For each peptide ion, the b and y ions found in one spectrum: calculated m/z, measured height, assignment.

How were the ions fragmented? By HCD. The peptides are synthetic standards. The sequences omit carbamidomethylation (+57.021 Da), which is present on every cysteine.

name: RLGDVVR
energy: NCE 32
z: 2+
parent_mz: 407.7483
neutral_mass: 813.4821
Mz: [442.241, 175.119, 541.309, 373.256, 658.388, 545.304, 640.378, 274.187, 327.214, 488.283, 270.192]
int: [1000, 800, 640, 630, 420, 310, 300, 40, 30, 30, 20]
assignment: ["b4", "y1", "b5", "y3", "y6", "y5", "b6", "y2", "b3", "y4", "b2"]

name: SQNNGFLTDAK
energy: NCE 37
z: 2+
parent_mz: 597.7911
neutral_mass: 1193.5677
Mz: [216.098, 218.150, 434.225, 751.398, 547.309, 979.484, 333.177, 147.113, 865.441, 694.377]
int: [1000, 950, 880, 610, 600, 590, 470, 410, 330, 250]
assignment: ["b2", "y2", "y4", "y7", "y5", "y9", "y3", "y1", "y8", "y6"]

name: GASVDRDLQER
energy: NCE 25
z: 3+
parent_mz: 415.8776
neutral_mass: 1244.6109
Mz: [559.283, 466.233, 515.767, 129.066, 408.720, 432.220, 175.119, 545.304, 216.098, 304.162]
int: [1000, 240, 170, 90, 40, 30, 20, 20, 10, 10]
assignment: ["y9 2+", "y7 2+", "y8 2+", "b2", "y6 2+", "y3", "y1", "y4", "b3", "y2"]

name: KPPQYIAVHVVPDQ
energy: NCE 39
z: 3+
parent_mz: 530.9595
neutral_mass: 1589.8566
Mz: [517.793, 897.519, 147.076, 567.327, 262.103, 226.155, 359.156, 798.451, 451.266, 614.330, 1034.578, 399.729, 727.414, 489.274, 616.861, 449.263, 1133.647]
int: [1000, 770, 600, 200, 160, 150, 150, 120, 90, 90, 70, 50, 40, 30, 30, 20, 10]
assignment: ["b9 2+", "b8", "y1", "b10 2+", "y2", "b2", "y3", "b7", "b4", "b5", "b9", "b7 2+", "b6", "y9 2+", "b11 2+", "b8 2+", "b10"]

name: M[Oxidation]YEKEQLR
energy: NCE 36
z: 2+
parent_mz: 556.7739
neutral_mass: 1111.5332
Mz: [802.442, 673.399, 545.304, 416.262, 175.119, 965.505, 483.256, 311.106, 440.149, 288.203, 337.203, 401.725, 697.286]
int: [1000, 830, 650, 290, 270, 250, 200, 190, 120, 100, 70, 70, 20]
assignment: ["y6", "y5", "y4", "y3", "y1", "y7", "y7 2+", "b2", "b3", "y2", "y5 2+", "y6 2+", "b5"]

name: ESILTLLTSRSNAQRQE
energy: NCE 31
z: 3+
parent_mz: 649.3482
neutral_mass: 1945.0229
Mz: [752.397, 645.331, 808.939, 701.873, 588.789, 865.481, 217.082, 330.166, 538.266, 148.060, 908.997, 494.750, 560.279, 631.316, 832.391, 443.250, 757.912]
int: [1000, 540, 540, 530, 320, 120, 80, 80, 80, 50, 40, 30, 20, 20, 20, 10, 10]
assignment: ["y13 2+", "y11 2+", "y14 2+", "y12 2+", "y10 2+", "y15 2+", "b2", "b3", "y9 2+", "y1", "y16 2+", "y8 2+", "y4", "y5", "y7", "b4", "b14 2+"]

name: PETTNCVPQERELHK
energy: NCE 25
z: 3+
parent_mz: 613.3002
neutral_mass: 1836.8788
Mz: [806.399, 227.103, 870.920, 755.875, 518.780, 846.394, 705.351, 1036.553, 147.113, 328.150, 648.330, 777.865, 568.315, 703.272, 721.322, 284.172, 341.703, 397.256, 429.198, 543.241, 802.340]
int: [1000, 340, 320, 200, 150, 150, 120, 120, 110, 70, 70, 50, 40, 40, 40, 30, 20, 20, 20, 20, 20]
assignment: ["y13 2+", "b2", "y14 2+", "y12 2+", "y8 2+", "b14 2+", "y11 2+", "y8", "y1", "b3", "y10 2+", "b13 2+", "y9 2+", "b6", "b12 2+", "y2", "y5 2+", "y3", "b4", "b5", "b7"]

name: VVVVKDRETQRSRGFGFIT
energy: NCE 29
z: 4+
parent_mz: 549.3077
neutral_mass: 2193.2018
Mz: [666.029, 699.397, 699.052, 633.006, 654.694, 199.144, 692.388, 120.066, 599.983, 518.943, 635.339]
int: [1000, 330, 290, 140, 100, 90, 70, 60, 30, 20, 10]
assignment: ["y17 3+", "b12 2+", "y18 3+", "y16 3+", "b17 3+", "b2", "b18 3+", "y1", "y15 3+", "y13 3+", "y11 2+"]

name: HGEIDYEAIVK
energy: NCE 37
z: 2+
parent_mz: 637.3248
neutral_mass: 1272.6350
Mz: [915.384, 147.113, 844.347, 552.241, 195.088, 246.181, 715.305, 324.130, 437.214, 1028.468, 430.302, 359.265, 422.677, 1136.583, 722.408, 837.435, 358.156, 559.345, 950.519, 458.196, 564.272, 1079.562, 1127.537]
int: [1000, 680, 680, 600, 590, 580, 460, 340, 230, 190, 170, 110, 100, 80, 70, 50, 40, 40, 40, 30, 30, 30, 20]
assignment: ["b8", "y1", "b7", "b5", "b2", "y2", "b6", "b3", "b4", "b9", "y4", "y3", "b7 2+", "y10", "y6", "y7", "b6 2+", "y5", "y8", "b8 2+", "b10 2+", "y9", "b10"]

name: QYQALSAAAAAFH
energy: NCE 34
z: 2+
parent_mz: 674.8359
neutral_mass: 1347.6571
Mz: [156.077, 303.145, 292.129, 374.182, 745.363, 445.219, 420.188, 587.294, 516.257, 658.331, 858.447, 929.484, 491.225, 1057.542, 373.185]
int: [1000, 547, 305, 295, 284, 221, 200, 168, 158, 126, 105, 105, 53, 32, 11]
assignment: ["y1", "y2", "b2", "y3", "y8", "y4", "b3", "y6", "y5", "y7", "y9", "y10", "b4", "y11", "y8 2+"]

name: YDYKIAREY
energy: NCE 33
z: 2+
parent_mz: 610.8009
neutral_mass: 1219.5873
Mz: [651.346, 538.262, 779.441, 471.756, 942.504, 279.098, 529.269, 390.224, 1057.531, 467.225, 182.081, 520.264, 683.340, 442.161, 455.743, 570.256]
int: [1000, 480, 440, 290, 280, 260, 200, 160, 120, 70, 60, 50, 40, 30, 20, 10]
assignment: ["y5", "y4", "y6", "y7 2+", "y7", "b2", "y8 2+", "y6 2+", "y8", "y3", "y1", "b8 2+", "b5", "b3", "b7 2+", "b4"]

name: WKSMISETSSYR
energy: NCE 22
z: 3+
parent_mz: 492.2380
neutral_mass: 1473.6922
Mz: [613.294, 512.246, 425.214, 829.369, 742.337, 307.151, 646.338, 862.413, 533.254, 431.710, 482.234, 733.370, 338.182, 415.188, 644.814, 256.627, 175.119, 315.182, 367.189, 323.673, 371.672, 525.750, 569.266, 963.460, 267.131, 471.730]
int: [1000, 871, 344, 290, 269, 226, 226, 172, 161, 151, 129, 118, 108, 108, 75, 65, 54, 54, 54, 43, 43, 21, 21, 21, 11, 11]
assignment: ["y5", "y4", "y3", "y7", "y6", "y5 2+", "b5", "b7", "b4", "b7 2+", "b8 2+", "b6", "y2", "y7 2+", "y11 2+", "y4 2+", "y1", "b2", "b6 2+", "b5 2+", "y6 2+", "b9 2+", "b10 2+", "b8", "b4 2+", "y8 2+"]

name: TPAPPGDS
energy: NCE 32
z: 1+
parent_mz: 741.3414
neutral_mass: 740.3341
Mz: [472.204, 375.151, 270.145, 367.198, 543.241, 199.108, 640.294]
int: [1000, 160, 50, 50, 50, 40, 20]
assignment: ["y5", "y4", "b3", "b4", "y6", "b2", "y7"]

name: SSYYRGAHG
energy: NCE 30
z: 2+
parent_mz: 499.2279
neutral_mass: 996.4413
Mz: [785.358, 461.712, 213.098, 455.712, 823.385, 412.196, 660.321, 175.071, 497.258, 910.417, 341.157, 657.299, 714.321, 338.135, 284.135, 330.664, 393.182]
int: [1000, 680, 650, 610, 610, 560, 520, 300, 160, 150, 110, 70, 60, 50, 30, 20, 20]
assignment: ["b7", "b8 2+", "y2", "y8 2+", "y7", "y7 2+", "y6", "b2", "y5", "y8", "y4", "b5", "b6", "b3", "y3", "y6 2+", "b7 2+"]